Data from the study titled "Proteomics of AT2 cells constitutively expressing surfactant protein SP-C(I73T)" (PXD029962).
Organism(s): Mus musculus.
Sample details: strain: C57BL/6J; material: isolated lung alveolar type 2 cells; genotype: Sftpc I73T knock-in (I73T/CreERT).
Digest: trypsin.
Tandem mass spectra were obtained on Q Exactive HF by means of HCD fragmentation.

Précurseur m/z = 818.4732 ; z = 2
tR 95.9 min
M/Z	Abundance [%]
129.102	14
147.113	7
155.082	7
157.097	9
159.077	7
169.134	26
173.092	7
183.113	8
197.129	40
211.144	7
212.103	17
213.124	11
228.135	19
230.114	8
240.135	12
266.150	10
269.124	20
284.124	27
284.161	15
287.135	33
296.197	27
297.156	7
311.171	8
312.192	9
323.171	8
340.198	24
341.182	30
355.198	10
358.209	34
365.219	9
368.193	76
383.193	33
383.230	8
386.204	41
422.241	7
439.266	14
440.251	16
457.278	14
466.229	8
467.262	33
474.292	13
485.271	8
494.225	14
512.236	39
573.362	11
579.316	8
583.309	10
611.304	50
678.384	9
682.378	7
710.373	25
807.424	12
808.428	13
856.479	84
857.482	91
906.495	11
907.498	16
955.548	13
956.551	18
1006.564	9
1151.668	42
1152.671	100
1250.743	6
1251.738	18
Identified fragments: 129.10 = y1-H2O; 147.11 = y1; 159.08 = b2; 212.10 = b3-H2O; 228.14 = int(AGV); 230.11 = b3; 269.12 = b4-H2O; 284.12 = int(PGE); 287.14 = b4; 296.20 = int(VVP); 358.21 = a5; 368.19 = b5-H2O; 383.19 = int(VPGE); 386.20 = b5; 457.28 = a6; 467.26 = b6-H2O; 474.29 = y4; 485.27 = b6; 512.24 = int(PGEVE); 573.36 = y5; 579.32 = int(PVVPGE); 611.30 = int(PGEVEV); 856.48 = y8; 857.48 = y8 isotope; 955.55 = y9; 1151.67 = y11; 1250.74 = y12
Peptide matches: {"GTAGVVPVVPGEVEVVK": "99%"}
Calculated monoisotopic mass: 1634.9243 Da
Mass error: +4.6 ppm
Bond coverage: 10 of 16
Organism: Mus musculus